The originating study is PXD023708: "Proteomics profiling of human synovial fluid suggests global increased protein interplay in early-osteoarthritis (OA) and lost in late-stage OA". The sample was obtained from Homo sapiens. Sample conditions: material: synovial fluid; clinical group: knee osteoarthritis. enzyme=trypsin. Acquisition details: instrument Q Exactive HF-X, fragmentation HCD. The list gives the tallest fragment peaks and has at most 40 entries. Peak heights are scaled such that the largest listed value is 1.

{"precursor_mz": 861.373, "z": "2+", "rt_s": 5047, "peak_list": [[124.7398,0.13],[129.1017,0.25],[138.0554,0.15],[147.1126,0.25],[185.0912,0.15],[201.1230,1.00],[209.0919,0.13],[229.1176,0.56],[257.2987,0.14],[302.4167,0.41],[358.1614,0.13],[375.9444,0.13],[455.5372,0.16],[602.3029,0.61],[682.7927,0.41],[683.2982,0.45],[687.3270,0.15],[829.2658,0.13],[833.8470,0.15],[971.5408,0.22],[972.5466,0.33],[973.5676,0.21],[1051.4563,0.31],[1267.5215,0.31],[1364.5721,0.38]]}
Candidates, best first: {"DLEPSEGC(+57.02)FYDYVK": "90%"}
Mods: carbamidomethylation on C8
Formula: C77H108N16O27S
Theoretical neutral mass: 1720.7291 Da
Explained intensity: 60%
Cleavages seen: 6 of 13
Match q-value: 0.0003
Protein match: Complement C1r subcomponent (C1R, P00736)
Protein positions: 64-77
Stretches of unproven order: D1-L2, S5-E6, G7-F9, Y10-V13
Peak identities:
  129.1017 y1-H2O
  147.1126 y1
  185.0912 int(PS)
  201.1230 a2
  229.1176 b2
  358.1614 b3
  682.7927 y11++
  683.2982 y11++ isotope
  687.3270 y5
  1051.4563 y8
  1267.5215 y10
  1364.5721 y11